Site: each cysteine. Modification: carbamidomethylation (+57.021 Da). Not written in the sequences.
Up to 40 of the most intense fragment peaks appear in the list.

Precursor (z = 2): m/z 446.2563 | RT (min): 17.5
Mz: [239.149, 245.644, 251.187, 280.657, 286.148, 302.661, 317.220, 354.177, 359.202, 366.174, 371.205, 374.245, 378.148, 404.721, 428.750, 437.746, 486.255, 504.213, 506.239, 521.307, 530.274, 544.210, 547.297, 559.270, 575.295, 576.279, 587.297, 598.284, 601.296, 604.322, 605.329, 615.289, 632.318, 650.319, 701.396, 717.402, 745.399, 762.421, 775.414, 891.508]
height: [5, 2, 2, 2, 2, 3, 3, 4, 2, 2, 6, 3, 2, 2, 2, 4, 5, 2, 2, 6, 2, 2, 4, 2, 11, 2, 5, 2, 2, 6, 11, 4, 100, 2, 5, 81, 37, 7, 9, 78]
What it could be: {"VRDFGGIK": "99%"}
Precursor error: +0.7 ppm
Explained intensity: 64%
Bonds covered: 5 of 7
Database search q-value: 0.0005
Protein: Large ribosomal subunit protein uL5 (rplE, A5FMY8)
Residues: 114-121
Measured neutral mass: 890.498 Da
Matched peaks: 632.318 [b6], 891.508 [precursor], 745.399 [b7], 575.295 [b5], 775.414 [y7-NH3], 604.322 [a6], 521.307 [y5], 371.205 [b3], 239.149 [b2-NH3], 615.289 [b6-NH3], 437.746 [precursor-NH3²⁺], 547.297 [a5], 354.177 [b3-NH3], 374.245 [y4], 317.220 [y3]

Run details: The sample was taken from Flavobacterium johnsoniae. Conditions of this sample: medium: CYE medium. Protein digestion was performed with trypsin. Instrument: timsTOF Pro.